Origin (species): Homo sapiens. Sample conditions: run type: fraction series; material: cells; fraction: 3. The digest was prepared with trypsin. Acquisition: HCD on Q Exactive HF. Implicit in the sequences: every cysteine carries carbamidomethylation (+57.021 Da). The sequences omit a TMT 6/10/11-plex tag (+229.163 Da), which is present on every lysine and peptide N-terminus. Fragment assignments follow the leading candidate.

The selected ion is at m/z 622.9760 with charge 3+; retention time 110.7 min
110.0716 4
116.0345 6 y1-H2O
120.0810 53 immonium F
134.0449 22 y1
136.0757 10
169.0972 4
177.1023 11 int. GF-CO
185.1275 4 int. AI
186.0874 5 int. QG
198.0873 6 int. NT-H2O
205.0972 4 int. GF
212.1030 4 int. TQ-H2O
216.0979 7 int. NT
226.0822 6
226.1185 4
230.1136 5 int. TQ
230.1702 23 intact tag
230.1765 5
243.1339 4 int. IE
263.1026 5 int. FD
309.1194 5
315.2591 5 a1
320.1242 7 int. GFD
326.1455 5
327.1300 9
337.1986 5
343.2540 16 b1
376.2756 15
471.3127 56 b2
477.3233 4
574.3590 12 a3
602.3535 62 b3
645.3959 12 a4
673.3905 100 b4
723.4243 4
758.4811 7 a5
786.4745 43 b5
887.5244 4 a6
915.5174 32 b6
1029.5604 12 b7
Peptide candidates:
- LQMAIENTQGFDGVD	99%
Calculated mass: 1865.9032 Da
Share of listed intensity explained: 87%
Source protein: E3 ubiquitin-protein ligase NEDD4 (NEDD4, P46934)
Protein's organism: Homo sapiens